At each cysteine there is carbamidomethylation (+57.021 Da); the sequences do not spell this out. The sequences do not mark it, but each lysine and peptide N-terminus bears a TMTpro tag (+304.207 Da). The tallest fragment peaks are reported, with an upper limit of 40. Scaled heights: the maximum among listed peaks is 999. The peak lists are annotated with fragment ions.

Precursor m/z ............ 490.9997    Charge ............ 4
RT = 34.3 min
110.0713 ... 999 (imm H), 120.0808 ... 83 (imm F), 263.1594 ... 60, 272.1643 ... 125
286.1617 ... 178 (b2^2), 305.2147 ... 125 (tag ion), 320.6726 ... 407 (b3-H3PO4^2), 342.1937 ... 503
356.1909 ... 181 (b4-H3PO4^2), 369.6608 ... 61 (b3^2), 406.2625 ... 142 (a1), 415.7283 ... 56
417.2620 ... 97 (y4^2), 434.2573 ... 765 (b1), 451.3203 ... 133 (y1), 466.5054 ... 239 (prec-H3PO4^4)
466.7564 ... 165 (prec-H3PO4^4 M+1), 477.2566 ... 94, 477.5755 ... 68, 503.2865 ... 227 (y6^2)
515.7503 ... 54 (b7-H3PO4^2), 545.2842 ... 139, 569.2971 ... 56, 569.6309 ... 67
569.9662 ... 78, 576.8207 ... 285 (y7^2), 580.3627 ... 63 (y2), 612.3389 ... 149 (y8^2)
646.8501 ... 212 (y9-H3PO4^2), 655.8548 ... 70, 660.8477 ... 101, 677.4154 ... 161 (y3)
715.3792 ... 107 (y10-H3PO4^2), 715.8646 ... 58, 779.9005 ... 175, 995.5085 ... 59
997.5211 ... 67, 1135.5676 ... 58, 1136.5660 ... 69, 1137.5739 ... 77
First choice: EHS[Phospho]AFGDRPEK
Posterior probability: 99%
Mods: phosphorylation on S3; Elemental formula: C70[13C]14H132N19[15N]4O28P; Calculated monoisotopic mass: 1959.9701 Da; Error: -0.2 ppm; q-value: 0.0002; Protein match: Protein transport protein Sec16A (SEC16A, O15027); Residues: 1303-1313; Protein's organism: Homo sapiens; Observed mass: 1959.970 Da; Residues the ladder does not order: G6-D7

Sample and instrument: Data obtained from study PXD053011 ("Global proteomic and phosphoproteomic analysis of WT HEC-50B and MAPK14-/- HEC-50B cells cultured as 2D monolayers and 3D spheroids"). In terms of species, the sample is from Homo sapiens. The study asks how 3D spheroid culture, which mimics malignant peritoneal effusion, changes the proteome and phosphoproteome of high grade endometrial carcinoma cells, and whether the kinase MAPK14 (p38a) is needed for these changes. Wild type and MAPK14 knockout HEC-50B cells were grown as 2D monolayers or 3D spheroids for 12 days in biological triplicate, then TMTpro 16plex labelled and pooled. These runs are the phosphopeptide-enriched fractions of the pooled plex. Recorded for this sample: strain: HEC-50B; material: cells; time: 12 days culture; extract: phosphopeptides (Fe-NTA enrichment); mixed conditions: wild type and MAPK14 knockout, 2D monolayer and 3D spheroid; fraction: 3. The digesting enzyme was trypsin. The mass spectrometer used was Orbitrap Exploris 480, with HCD as the fragmentation method.